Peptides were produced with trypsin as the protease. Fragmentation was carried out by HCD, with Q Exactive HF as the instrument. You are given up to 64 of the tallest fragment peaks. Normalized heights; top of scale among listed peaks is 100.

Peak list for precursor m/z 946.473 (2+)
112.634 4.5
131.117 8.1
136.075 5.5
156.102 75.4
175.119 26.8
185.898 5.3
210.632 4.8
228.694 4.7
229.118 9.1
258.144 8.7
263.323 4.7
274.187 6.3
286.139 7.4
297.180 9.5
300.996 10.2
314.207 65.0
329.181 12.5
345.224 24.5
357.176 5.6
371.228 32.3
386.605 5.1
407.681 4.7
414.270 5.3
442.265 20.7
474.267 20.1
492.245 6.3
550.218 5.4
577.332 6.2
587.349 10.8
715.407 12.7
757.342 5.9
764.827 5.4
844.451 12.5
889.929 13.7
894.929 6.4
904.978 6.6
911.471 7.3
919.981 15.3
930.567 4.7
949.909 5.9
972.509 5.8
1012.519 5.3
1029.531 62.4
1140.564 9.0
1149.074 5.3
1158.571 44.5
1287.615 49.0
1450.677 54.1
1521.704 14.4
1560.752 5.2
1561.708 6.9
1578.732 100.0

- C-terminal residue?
  Arginine, symbol R.

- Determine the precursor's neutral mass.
  Mass (neutral) 1890.931 Da, computed as (m/z − 1.00728) × 2.

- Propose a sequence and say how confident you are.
  LK(lac)GAYEEGQEQLEAVR
Chance of being right: 90%

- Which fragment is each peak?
  136.075 = Imm-Y, 175.119 = y1, 258.144 = int K(lac)G, 274.187 = y2, 297.180 = b2-NH3, 314.207 = b2, 329.181 = int K(lac)GA, 345.224 = y3, 371.228 = b3, 414.270 = a4, 442.265 = b4, 474.267 = y4, 492.245 = int K(lac)GAY, 587.349 = y5, 715.407 = y6, 844.451 = y7, 889.929 = y15^2+, 972.509 = y8, 1029.531 = y9, 1140.564 = y10-H2O, 1158.571 = y10, 1287.615 = y11, 1450.677 = y12, 1521.704 = y13, 1561.708 = y14-NH3, 1578.732 = y14

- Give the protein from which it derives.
  Myosin heavy chain, muscle isoform X5 (LOC113201709, A0A9C6XQK9, Frankliniella occidentalis), residues 1490 to 1505 (other genes whose proteins hold it: 1).

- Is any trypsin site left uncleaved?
  The peptide contains none.